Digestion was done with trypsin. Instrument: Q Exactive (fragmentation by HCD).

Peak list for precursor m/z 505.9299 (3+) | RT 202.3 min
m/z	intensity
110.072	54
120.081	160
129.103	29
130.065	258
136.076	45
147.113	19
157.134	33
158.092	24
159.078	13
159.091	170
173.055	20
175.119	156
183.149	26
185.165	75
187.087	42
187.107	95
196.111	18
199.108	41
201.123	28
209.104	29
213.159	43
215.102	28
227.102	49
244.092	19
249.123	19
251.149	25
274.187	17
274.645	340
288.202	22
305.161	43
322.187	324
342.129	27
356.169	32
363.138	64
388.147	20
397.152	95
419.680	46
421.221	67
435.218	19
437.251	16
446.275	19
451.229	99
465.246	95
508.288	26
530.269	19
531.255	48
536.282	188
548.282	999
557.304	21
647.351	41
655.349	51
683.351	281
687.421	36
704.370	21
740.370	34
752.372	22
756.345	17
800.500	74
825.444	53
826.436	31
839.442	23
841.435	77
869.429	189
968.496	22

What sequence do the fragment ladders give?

Taking the precursor at m/z 505.9299 with its charge of 3+, we get a neutral mass of 1514.768 Da.

The y series is read from the C-terminus and starts from water plus a proton (19.018):
y1 175.119: +156.101 = R
y2 322.187: +147.068 = F
y3 451.229: +129.042 = E
y4 548.282: +97.053 = P
y5 647.351: +99.069 = V
Subtracting the last y ion from MH+: 868.42 = an unread stretch

The b series is read from the N-terminus and starts from a proton (1.007):
b2 215.102: +214.095 = a gap that could be D + V
b4 465.246: +250.144 = a gap that could be H + L/I
b5 536.282: +71.036 = A
b6 683.351: +147.069 = F
b7 869.429: +186.078 = W
b8 968.496: +99.067 = V

Sequence with mass gaps: <214.095><250.144>AFWVPEFR.

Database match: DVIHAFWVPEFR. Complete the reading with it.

214.095: DV, 214.095 by calculation
250.144: IH, 250.143 by calculation
The peptide's calculated mass is 1514.767 Da.

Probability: 99%
Peak assignments: imm(H) (110.072) | imm(F) (120.081) | y1-17 (158.092) | imm(W) (159.091) | y1 (175.119) | internal-VI-28 (185.165) | a2 (187.107) | internal-PE-28 (199.108) | internal-HA (209.104) | internal-VI (213.159) | b2 (215.102) | internal-PE (227.102) | internal-IH (251.149) | y4^2 (274.645) | y2-17 (305.161) | y2 (322.187) | internal-HAF (356.169) | b7^2 (435.218) | a4 (437.251) | y3 (451.229) | b4 (465.246) | a5 (508.288) | y4-18 (530.269) | y4-17 (531.255) | b5 (536.282) | y4 (548.282) | y5 (647.351) | a6 (655.349) | b6 (683.351) | a7 (841.435) | b7 (869.429) | b8 (968.496)